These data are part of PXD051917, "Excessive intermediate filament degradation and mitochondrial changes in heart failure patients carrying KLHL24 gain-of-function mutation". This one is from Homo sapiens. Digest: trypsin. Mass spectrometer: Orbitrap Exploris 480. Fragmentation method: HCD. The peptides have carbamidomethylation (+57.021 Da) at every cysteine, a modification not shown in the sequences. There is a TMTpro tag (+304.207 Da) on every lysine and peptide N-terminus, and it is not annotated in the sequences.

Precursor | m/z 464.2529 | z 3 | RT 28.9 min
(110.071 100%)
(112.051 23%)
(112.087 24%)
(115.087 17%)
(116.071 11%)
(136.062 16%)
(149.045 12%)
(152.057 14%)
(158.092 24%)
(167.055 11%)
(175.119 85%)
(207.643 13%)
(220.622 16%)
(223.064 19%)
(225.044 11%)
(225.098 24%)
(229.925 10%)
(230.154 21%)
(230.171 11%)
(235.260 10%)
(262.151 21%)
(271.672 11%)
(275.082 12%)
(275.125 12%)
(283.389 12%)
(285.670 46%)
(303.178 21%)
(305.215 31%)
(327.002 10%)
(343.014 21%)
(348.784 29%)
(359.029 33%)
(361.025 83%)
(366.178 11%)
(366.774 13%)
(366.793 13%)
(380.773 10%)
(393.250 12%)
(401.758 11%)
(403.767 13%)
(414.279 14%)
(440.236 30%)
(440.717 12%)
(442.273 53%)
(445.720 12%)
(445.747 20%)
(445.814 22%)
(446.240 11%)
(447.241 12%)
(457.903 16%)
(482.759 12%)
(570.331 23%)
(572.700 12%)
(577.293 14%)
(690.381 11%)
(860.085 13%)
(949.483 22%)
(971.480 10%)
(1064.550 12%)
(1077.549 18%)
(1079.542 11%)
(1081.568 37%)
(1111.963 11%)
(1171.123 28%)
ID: HQMLHHQR [confident]
Molecular formula: C53[13C]7H96N20[15N]2O14S; Calculated monoisotopic mass: 1389.7373 Da; Precursor error: -0.3 ppm; Matched intensity: 39%; Bonds covered: 7 of 7; Protein: YLP motif-containing protein 1 (YLPM1, P49750); Protein positions: 125-132; Taxon: Homo sapiens
Identified fragments:
  175.119 y1
  303.178 y2
  440.236 y3
  220.622 y3++
  577.293 y4
  690.381 y5
  949.483 y7
  442.273 b1
  570.331 b2
  285.670 b2++
  158.092 y1-NH3
  414.279 a1
  110.071 imm(H)
  112.087 imm(R-NH3)
  305.215 cleaved tag